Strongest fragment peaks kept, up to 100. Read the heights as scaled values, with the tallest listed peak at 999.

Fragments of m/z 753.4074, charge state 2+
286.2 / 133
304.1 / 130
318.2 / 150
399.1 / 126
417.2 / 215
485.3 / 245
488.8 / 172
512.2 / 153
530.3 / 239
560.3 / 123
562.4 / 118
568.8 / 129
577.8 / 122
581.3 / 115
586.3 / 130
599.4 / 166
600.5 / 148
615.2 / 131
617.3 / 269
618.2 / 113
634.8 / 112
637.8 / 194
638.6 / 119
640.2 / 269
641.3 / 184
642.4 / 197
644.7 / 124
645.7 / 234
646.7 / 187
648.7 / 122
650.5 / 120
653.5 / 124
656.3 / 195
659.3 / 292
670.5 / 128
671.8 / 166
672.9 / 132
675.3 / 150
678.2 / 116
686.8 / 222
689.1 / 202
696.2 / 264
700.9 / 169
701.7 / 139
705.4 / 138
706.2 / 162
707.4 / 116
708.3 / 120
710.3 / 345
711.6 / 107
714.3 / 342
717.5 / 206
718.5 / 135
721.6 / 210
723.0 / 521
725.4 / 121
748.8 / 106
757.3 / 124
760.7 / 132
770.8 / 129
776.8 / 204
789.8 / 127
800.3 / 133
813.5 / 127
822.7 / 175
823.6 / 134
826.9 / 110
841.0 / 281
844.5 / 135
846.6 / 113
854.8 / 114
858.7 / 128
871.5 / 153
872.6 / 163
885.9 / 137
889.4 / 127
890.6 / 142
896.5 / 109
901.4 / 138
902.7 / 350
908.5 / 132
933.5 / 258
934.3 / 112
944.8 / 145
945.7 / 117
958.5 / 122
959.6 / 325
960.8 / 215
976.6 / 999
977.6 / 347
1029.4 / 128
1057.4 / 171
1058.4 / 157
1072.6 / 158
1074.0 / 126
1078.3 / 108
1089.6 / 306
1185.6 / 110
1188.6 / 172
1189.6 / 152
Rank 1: STDLLSETDLIK[Carbamyl]K
Chance of being right: 85%
Competing matches: STDLLSETDLIKK[Carbamyl] - 5%
Too few site-determining ions to place the modification firmly.
Share of listed intensity explained: 26%
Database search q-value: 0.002
Observed mass: 1504.800 Da
Fragment annotation, taking the likeliest candidate: {"286.2": "b3-H2O", "304.1": "b3", "318.2": "y2", "399.1": "b4-H2O", "417.2": "b4", "530.3": "b5", "617.3": "b6", "618.2": "b6 M+1", "642.4": "y5-NH3", "659.3": "y5 or y11++", "710.3": "y12++", "871.5": "y7-H2O", "958.5": "y8-H2O", "976.6": "y8", "977.6": "y8 M+1", "1072.6": "y9-NH3", "1089.6": "y9", "1188.6": "b11", "1189.6": "b11 M+1"}

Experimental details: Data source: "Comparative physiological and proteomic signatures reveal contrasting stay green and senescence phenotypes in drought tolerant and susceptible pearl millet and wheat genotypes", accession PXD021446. Species in the dataset: Triticum aestivum and [Pennisetum] glaucum subsp. monodii. SDS/phenol protein extraction, SDS-PAGE pre-fractionation, in-gel trypsin digestion; 1 µg peptides on EASY-Spray C18 50 cm column, 90 min gradient, nESI-MS/MS on LTQ Orbitrap Elite, top-20 CID data-dependent acquisition; NSAF label-free quantification. Experimental condition: extract: total protein, SDS-PAGE pre-fractionated, in-gel tryptic digest. Protein digestion was performed with trypsin. MS/MS on LTQ Orbitrap Elite, fragmentation by CID. Low-resolution MS/MS; allow 0.5 m/z on fragment masses.